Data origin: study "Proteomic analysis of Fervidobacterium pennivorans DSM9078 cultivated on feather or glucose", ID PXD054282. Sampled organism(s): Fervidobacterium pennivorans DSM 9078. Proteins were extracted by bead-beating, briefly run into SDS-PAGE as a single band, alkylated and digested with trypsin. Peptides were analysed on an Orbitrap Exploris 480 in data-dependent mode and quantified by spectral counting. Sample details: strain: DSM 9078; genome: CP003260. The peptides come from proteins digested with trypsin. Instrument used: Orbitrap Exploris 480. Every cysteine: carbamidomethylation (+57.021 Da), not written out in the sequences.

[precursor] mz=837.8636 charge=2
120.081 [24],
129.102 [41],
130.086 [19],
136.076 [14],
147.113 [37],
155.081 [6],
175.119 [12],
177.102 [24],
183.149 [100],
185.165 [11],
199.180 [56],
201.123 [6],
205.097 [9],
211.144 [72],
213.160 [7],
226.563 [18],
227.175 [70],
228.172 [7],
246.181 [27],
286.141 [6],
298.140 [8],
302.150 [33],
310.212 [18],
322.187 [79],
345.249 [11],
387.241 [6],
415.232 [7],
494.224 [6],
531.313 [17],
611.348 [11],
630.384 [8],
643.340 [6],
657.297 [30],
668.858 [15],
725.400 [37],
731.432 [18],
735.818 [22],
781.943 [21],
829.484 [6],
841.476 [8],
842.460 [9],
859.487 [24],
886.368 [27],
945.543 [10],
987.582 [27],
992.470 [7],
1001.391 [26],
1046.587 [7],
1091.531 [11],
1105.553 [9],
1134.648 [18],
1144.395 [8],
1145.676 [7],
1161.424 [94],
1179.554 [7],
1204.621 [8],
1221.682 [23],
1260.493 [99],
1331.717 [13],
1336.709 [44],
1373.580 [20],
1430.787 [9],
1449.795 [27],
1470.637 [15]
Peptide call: GFPIVCDNDYGDFR [99%]
Modified residues: only the fixed ones
Theoretical neutral mass: 1673.7144 Da
Matched intensity: 38%
Bond coverage: 9 of 13
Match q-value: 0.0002
Protein match: Pseudouridine synthase (Ferpe_1038, H9UCA2)
Position in protein: 250-263
Species: Fervidobacterium pennivorans
Observed mass: 1673.713 Da
Order not shown by the fragments: G1-F2, N8-D9, Y10-D12
Peaks accounted for: y1 175.119 | y2 322.187 | y5 657.297 | y7 886.368 | y8 1001.391 | y9 1161.424 | y10 1260.493 | y11 1373.580 | y12 1470.637 | y12++ 735.818 | b2 205.097 | b3 302.150 | b4 415.232 | y9-NH3 1144.395 | a2 177.102 | a4 387.241 | int(PIV) 310.212 | imm F 120.081 | imm Y 136.076
Probable co-eluting peptide: ILIDSFKQTVGEVVK (2+), giving y1 147.113 | b2 227.175 | y2 246.181 | y3 345.249 | y5 531.313 | y6 630.384 | y7 731.432 | y8 859.487 | b8 945.543 | y9 987.582 | b9 1046.587 | y10 1134.648 | y11 1221.682 | b12 1331.717 | y12 1336.709 | b13 1430.787 | y13 1449.795